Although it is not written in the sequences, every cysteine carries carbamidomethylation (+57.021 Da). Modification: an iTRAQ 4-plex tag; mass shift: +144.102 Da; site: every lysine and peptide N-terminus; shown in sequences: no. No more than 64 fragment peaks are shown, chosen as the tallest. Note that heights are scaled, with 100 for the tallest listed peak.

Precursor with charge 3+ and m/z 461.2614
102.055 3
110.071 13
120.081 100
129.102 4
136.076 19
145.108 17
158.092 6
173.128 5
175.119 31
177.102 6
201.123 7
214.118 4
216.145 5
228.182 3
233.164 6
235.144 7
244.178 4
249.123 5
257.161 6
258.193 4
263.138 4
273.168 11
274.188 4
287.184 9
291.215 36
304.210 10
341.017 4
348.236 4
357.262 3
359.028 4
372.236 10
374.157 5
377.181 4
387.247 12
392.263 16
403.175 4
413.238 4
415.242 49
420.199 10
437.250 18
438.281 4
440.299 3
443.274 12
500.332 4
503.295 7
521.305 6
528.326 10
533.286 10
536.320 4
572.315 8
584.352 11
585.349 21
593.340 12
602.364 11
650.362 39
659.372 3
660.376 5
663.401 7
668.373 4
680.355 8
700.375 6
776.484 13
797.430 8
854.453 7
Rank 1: AAQLGFGGVYVR 0.99
Formula: C61[13C]3H100N17[15N]O16 | Explained intensity: 57% | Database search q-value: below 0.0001 | Protein: Isobutyryl-CoA dehydrogenase, mitochondrial (Acad8, Q9D7B6) | Position in protein: 79-90 | Measured neutral mass: 1380.762 Da
Peak assignments: 120.081 = imm(F), 136.076 = imm(Y), 145.108 = intact tag, 158.092 = y1-NH3+, 175.119 = y1+, 214.118 = internal GGV, 216.145 = b1+, 235.144 = internal VY-CO, 257.161 = y2-NH3+, 263.138 = internal VY, 274.188 = y2+, 287.184 = b2+, 377.181 = internal GGVY, 387.247 = a3+, 415.242 = b3+, 437.250 = y3+, 500.332 = a4+, 528.326 = b4+, 536.320 = y4+, 585.349 = b5+, 593.340 = y5+, 650.362 = y6+, 797.430 = y7+, 854.453 = y8+

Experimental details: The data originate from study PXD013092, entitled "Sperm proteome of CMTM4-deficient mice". The specimen is from Mus musculus. Experimental condition: material: sperm; itraq mix: Cmtm4 knockout and wild type. Digestion: trypsin. The data come from Q Exactive.